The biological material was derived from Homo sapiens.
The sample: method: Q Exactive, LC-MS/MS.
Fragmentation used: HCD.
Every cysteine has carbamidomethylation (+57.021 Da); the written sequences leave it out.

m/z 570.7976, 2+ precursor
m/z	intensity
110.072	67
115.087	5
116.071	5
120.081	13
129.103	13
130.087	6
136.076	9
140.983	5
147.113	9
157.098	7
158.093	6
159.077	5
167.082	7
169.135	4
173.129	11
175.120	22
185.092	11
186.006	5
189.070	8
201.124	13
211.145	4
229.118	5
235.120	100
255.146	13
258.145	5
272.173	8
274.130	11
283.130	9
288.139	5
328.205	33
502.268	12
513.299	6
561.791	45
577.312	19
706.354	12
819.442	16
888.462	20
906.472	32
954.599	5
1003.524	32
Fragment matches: 175.12 = y1 +R, 272.17 = y2 +P, 577.31 = y5 +GFT, 706.35 = y6 +E, 819.44 = y7 +I, 906.47 = y8 +S, 1003.52 = y9 +P, 502.27 = y9++, 235.12 = b2 +HP, 158.09 = y1-NH3, 255.15 = y2-NH3, 888.46 = y8-H2O, 561.79 = parent-H2O++, 157.10 = internal PS-CO, 167.08 = internal PS-H2O, 173.13 = internal SI-CO, 185.09 = internal PS, 201.12 = internal SI, 110.07 = immonium H, 120.08 = immonium F
Peptide call: HPSIEGFTPR
Match confidence: very high, 99%
Modifications: none; Monoisotopic mass: 1139.5724 Da; Precursor mass error: +7.3 ppm; Explained intensity: 75%; Backbone bonds with an ion: 7 of 9; Observed mass: 1139.581 Da